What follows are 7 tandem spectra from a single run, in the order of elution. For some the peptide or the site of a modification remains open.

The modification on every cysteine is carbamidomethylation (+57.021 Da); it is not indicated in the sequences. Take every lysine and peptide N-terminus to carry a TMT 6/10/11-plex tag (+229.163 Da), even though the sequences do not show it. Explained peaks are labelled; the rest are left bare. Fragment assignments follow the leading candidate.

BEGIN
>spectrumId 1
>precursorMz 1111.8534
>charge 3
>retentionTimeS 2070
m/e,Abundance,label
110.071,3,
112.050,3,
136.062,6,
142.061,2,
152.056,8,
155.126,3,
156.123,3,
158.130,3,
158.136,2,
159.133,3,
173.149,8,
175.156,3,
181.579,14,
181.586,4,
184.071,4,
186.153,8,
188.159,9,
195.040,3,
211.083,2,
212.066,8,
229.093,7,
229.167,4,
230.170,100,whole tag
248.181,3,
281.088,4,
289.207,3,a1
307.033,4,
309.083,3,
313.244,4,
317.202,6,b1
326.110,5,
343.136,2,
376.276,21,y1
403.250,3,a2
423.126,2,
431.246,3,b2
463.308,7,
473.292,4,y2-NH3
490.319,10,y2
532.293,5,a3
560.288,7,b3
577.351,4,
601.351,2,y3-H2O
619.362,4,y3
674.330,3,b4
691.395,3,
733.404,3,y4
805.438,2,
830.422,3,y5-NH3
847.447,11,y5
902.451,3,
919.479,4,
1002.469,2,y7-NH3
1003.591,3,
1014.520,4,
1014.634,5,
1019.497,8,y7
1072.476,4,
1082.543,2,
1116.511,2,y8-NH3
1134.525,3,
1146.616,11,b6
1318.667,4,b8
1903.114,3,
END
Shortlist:
#1 SNENKN[Deamidated]GDS[Phospho]DENKNGDNNENK 85%
#2 SNENKNGDS[Phospho]DENKN[Deamidated]GDNNENK 5%

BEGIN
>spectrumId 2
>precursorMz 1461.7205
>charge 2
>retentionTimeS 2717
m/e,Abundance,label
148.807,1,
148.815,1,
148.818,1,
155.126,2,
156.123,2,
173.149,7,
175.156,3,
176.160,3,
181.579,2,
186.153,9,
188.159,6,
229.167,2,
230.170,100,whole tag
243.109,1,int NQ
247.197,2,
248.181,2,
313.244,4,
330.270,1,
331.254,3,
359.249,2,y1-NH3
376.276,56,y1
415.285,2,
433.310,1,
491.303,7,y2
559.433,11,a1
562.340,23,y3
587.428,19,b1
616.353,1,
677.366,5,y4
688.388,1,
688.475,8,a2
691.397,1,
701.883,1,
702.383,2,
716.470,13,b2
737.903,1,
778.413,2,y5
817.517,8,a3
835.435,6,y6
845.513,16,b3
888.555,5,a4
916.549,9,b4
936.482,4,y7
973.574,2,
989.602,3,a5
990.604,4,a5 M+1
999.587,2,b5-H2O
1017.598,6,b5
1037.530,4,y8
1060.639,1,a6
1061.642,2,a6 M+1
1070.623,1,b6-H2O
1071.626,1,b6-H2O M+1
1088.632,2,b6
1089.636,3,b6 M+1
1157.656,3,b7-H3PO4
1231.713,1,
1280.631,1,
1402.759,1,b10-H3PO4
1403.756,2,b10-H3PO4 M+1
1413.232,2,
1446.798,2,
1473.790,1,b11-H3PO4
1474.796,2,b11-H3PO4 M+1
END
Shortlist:
#1 KEEATAS[Phospho]TSGAANQTTGTDADK with an M+1 precursor 55%
#2 KEEATAST[Phospho]SGAANQTTGTDADK with an M+1 precursor 20%
#3 KEEATASTS[Phospho]GAANQTTGTDADK with an M+1 precursor 20%
The site of the modification is ambiguous.

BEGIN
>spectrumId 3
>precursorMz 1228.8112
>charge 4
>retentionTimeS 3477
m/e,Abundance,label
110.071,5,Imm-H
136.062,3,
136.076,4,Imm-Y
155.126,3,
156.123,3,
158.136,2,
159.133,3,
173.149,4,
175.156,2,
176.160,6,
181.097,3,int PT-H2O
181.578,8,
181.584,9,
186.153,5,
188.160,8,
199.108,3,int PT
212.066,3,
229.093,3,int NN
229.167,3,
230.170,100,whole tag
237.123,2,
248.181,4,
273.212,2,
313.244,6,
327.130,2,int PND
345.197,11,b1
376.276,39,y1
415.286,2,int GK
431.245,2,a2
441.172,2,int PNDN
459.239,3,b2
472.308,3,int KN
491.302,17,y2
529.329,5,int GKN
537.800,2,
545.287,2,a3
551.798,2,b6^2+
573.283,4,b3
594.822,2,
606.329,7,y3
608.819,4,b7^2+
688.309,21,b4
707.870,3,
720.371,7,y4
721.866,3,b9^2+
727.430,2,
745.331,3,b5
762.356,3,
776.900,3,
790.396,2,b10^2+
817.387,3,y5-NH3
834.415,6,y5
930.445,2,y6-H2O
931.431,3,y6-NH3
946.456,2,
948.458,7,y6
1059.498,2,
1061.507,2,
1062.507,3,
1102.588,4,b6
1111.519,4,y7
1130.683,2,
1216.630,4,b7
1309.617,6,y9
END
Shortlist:
#1 DNNDGKNPEHNDDNNKPNDNLT[Phospho]NDEPTYNNNDDK with an M+2 precursor 75%

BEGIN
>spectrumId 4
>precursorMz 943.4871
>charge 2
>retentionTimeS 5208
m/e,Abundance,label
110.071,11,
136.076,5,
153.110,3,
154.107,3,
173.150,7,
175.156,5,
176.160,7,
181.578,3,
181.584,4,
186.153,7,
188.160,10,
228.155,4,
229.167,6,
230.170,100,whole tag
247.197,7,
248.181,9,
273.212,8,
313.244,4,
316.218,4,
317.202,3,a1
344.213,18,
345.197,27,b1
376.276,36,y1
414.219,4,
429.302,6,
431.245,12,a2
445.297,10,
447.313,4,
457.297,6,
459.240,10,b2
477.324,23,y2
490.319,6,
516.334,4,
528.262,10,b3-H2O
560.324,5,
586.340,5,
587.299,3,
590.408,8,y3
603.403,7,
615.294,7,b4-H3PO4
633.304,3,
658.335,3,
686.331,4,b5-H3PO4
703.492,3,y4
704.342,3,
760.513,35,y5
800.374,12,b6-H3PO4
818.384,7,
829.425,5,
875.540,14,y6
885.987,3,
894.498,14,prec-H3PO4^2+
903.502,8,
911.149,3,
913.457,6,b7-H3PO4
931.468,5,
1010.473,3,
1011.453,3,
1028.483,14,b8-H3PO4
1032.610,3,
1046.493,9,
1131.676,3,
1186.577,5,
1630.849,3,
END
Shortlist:
#1 DNSS[Phospho]ANLN[Deamidated]GLITK 90%

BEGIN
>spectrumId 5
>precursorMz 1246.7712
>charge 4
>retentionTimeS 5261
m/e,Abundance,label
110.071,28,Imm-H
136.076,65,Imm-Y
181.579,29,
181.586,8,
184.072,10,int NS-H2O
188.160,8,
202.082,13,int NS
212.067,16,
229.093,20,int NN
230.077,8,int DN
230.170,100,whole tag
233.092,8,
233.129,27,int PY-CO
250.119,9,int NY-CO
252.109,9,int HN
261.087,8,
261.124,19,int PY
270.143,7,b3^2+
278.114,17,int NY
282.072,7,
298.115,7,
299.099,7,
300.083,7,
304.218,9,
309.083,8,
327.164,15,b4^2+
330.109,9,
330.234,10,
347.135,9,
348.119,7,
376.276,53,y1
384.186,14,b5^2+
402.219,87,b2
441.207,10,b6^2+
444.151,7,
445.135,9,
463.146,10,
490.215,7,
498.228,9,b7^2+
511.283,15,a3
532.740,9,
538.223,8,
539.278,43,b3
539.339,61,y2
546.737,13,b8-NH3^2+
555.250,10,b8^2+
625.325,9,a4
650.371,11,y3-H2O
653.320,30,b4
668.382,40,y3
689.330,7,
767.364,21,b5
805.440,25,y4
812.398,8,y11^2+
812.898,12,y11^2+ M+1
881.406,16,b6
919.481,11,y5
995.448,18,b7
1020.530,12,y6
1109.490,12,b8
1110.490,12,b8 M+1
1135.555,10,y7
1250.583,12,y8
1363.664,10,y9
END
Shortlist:
#1 GDHNNNNNYNNS[Phospho]YDNNNYSDDIYNSNPYLDDTNHEYK with an M+2 precursor 25%
#2 GDHNNNNNYNNSYDNNNYS[Phospho]DDIYNSNPYLDDTNHEYK with an M+2 precursor 25%
#3 GDHNNNNNYNNSYDNNNYSDDIYNS[Phospho]NPYLDDTNHEYK with an M+2 precursor 20%
#4 GDHNNNNNYNNSY[Phospho]DNNNYSDDIYNSNPYLDDTNHEYK with an M+2 precursor 5%
The site of the modification is ambiguous.

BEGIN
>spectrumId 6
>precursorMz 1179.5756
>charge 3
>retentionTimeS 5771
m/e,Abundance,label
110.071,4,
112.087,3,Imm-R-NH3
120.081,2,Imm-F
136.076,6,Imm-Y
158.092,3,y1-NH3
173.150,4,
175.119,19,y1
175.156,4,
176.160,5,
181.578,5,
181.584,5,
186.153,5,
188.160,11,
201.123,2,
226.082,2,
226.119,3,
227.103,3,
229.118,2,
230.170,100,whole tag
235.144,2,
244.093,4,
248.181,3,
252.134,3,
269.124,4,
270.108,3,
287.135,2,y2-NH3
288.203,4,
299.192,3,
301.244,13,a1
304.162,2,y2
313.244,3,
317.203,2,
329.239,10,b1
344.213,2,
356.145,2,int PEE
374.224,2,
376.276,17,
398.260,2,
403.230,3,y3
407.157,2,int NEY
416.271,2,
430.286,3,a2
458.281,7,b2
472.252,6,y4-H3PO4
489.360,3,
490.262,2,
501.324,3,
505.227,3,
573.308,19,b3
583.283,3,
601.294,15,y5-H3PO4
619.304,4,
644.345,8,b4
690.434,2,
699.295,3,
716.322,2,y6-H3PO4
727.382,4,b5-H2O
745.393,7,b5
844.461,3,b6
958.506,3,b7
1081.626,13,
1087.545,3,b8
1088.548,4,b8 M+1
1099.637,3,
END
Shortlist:
#1 VEDATVNEYVERPEEFNKLDES[Phospho]VER with an M+2 precursor 85%
#2 VEDATVNEY[Phospho]VERPEEFNKLDESVER with an M+2 precursor 10%
The site of the modification is ambiguous.

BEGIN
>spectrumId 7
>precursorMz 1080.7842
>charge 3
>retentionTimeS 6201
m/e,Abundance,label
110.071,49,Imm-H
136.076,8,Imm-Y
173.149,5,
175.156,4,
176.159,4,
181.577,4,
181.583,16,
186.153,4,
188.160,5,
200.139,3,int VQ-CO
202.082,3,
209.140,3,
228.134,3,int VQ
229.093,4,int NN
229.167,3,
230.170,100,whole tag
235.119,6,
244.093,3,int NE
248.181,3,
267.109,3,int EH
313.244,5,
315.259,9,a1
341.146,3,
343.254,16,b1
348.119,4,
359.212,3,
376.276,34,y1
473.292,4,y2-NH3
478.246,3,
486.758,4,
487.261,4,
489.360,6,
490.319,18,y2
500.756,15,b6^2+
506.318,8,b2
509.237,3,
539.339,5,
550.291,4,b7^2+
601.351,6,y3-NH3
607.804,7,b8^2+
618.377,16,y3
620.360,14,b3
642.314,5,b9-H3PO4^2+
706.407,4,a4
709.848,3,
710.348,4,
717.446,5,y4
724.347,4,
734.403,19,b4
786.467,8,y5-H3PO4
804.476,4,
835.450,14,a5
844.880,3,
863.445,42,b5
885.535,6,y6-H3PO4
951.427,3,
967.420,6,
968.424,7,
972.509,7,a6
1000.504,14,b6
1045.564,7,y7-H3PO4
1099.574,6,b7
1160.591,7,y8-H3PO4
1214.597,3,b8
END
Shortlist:
#1 LYNNEHVDS[Phospho]YDS[Phospho]GVDCVS[Phospho]VQNK 70%
#2 LYNNEHVDS[Phospho]Y[Phospho]DSGVDCVS[Phospho]VQNK 25%
The site of the modification is ambiguous.

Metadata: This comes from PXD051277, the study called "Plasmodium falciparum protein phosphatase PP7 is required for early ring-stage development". The sample comes from Plasmodium falciparum 3D7. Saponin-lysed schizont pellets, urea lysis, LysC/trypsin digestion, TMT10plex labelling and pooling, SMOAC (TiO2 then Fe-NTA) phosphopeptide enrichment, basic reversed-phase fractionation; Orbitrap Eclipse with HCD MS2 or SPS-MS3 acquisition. Conditions of this sample: strain: 3D7 DiCre PP7-HA:loxP; material: schizonts (saponin-lysed parasite pellet); medium: RPMI 1640 with Albumax II in human erythrocytes; extract: SMOAC phosphopeptide enrichment, basic reversed-phase fractionation; tmt channels: vehicle (DMSO) vs rapamycin-induced PP7 disruption, 5 each; fraction: fraction 4. Digestion was done with trypsin. Data were collected with HCD fragmentation on Orbitrap Eclipse.